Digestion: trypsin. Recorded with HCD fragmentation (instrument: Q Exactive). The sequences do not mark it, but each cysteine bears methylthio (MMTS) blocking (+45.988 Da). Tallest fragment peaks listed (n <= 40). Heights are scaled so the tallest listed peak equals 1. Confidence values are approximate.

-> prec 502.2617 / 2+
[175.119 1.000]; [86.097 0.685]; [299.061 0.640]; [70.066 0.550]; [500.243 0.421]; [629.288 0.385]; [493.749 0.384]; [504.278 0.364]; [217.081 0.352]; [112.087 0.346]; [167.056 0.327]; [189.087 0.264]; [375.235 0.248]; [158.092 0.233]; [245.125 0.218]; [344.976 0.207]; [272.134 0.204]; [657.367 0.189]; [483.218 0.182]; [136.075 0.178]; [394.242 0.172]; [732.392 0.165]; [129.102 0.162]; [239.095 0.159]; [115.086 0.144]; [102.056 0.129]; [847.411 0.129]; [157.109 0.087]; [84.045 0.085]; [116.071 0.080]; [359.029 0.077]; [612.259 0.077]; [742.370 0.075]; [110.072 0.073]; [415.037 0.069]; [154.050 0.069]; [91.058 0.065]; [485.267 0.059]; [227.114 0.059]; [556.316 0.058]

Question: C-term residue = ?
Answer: Residue: arginine (R).

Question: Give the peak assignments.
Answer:
m/z 175.119: y1+
m/z 375.235: y3+
m/z 504.278: y4+
m/z 500.243: b5+
m/z 629.288: b6+
m/z 742.370: b7+
m/z 157.109: y1-H2O+
m/z 158.092: y1-NH3+
m/z 245.125: y2-NH3+
m/z 483.218: b5-NH3+
m/z 612.259: b6-NH3+
m/z 493.749: precursor-NH3++
m/z 84.045: immonium E-H2O
m/z 86.097: immonium L/I
m/z 102.056: immonium E
m/z 112.087: immonium R-NH3

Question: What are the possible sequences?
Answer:
#1 KNAADEISR (confidence 98%)